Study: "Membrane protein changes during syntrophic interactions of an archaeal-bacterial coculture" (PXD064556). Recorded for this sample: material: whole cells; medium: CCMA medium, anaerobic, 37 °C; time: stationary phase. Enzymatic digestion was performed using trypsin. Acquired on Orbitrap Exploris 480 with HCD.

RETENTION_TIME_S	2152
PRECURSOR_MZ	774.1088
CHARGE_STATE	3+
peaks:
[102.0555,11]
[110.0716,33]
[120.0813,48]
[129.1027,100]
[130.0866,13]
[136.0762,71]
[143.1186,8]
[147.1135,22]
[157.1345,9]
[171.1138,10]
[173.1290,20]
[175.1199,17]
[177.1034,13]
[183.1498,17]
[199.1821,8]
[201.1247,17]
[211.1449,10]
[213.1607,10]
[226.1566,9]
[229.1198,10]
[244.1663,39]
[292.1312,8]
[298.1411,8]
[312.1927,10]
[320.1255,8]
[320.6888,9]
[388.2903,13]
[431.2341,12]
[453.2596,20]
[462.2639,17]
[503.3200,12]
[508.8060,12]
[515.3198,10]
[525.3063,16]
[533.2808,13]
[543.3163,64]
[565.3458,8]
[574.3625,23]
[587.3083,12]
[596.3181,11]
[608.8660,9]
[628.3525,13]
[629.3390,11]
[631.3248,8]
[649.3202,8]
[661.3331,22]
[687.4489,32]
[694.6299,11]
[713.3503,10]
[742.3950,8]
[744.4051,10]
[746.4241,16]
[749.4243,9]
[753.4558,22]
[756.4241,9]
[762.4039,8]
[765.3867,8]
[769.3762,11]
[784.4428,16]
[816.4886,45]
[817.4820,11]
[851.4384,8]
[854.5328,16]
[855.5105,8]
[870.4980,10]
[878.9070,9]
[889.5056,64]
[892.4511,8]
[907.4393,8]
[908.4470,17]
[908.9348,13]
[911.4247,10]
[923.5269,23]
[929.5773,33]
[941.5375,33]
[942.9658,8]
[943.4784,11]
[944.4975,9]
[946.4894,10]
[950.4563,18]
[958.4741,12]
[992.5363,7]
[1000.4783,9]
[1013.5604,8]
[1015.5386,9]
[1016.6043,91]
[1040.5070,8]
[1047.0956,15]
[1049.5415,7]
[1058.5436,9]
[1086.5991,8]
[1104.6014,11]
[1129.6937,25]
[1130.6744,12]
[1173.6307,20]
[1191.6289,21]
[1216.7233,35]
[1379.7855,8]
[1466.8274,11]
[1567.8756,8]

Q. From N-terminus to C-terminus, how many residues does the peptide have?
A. 21 residues.

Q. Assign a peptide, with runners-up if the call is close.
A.
1. KVESVPLTSYSISLEIADKLK 0.99

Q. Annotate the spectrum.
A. 147.1135 -> y1, 388.2903 -> y3, 503.3200 -> y4, 574.3625 -> y5, 687.4489 -> y6, 816.4886 -> y7, 929.5773 -> y8, 1016.6043 -> y9, 508.8060 -> y9++, 1129.6937 -> y10, 565.3458 -> y10++, 1216.7233 -> y11, 608.8660 -> y11++, 1379.7855 -> y12, 1466.8274 -> y13, 1567.8756 -> y14, 784.4428 -> y14++, 889.5056 -> y16++, 1047.0956 -> y19++, 543.3163 -> b5, 320.6888 -> b6++, 753.4558 -> b7, 941.5375 -> b9, 1104.6014 -> b10, 1191.6289 -> b11, 596.3181 -> b11++, 129.1027 -> y1-H2O, 130.0866 -> y1-NH3, 211.1449 -> b2-NH3, 525.3063 -> b5-H2O, 923.5269 -> b9-H2O, 462.2639 -> b9-H2O++, 1086.5991 -> b10-H2O, 1173.6307 -> b11-H2O, 587.3083 -> b11-H2O++, 744.4051 -> b14-NH3++, 515.3198 -> a5, 173.1290 -> internal SI-CO, 201.1247 -> internal SI, 229.1198 -> internal VE, 312.1927 -> internal PLT, 649.3202 -> internal PLTSYS, 102.0555 -> immonium E, 136.0762 -> immonium Y

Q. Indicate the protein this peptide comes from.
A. Homocysteine biosynthesis enzyme sulfur-incorporation domain-containing protein (DVU_2938, Q727B7, Nitratidesulfovibrio vulgaris), residues 350 to 370.